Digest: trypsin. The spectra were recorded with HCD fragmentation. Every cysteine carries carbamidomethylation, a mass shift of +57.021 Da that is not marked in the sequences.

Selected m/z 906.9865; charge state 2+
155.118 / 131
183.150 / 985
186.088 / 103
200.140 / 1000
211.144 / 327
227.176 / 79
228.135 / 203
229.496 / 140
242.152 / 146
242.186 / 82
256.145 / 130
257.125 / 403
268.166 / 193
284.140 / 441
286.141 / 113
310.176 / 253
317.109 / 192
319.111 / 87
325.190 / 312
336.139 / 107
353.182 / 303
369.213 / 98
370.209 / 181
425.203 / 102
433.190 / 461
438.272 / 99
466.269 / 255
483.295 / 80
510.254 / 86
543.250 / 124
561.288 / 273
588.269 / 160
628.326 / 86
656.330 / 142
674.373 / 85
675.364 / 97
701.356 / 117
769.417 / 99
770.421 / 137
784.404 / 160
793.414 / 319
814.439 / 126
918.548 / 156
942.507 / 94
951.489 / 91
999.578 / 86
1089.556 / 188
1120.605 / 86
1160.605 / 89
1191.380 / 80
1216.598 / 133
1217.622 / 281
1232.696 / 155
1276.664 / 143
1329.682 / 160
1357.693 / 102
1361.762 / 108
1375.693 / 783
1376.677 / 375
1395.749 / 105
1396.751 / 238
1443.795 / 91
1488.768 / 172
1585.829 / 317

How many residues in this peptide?
Number of residues: 16.

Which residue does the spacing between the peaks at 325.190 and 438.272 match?
Observed difference: 113.082. Matching residue: leucine or isoleucine (L/I). Residue mass: 113.084.

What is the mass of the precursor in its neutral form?
1811.958 Da = 2 × (m/z − 1.00728).

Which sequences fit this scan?
NIPIGTGAFQLLYDYK, almost certain, 99%

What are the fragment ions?
200.140 [a2], 228.135 [b2], 268.166 [PIG internal], 310.176 [y2], 325.190 [b3], 369.213 [PIGT internal], 425.203 [y3], 438.272 [b4], 588.269 [y4], 701.356 [y5], 784.404 [y14-H2O^2+], 793.414 [y14^2+], 814.439 [y6], 942.507 [y7], 1089.556 [y8], 1160.605 [y9], 1217.622 [y10], 1357.693 [y12-H2O], 1375.693 [y12], 1488.768 [y13], 1585.829 [y14]

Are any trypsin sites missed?
None present.

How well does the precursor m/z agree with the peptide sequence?
A theoretical m/z of 906.9802 puts the error at +7.0 ppm.

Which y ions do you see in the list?
y2, y3, y4, y5, y6, y7, y8, y9, y10, y12, y13 and y14.

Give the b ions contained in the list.
b2, b3 and b4.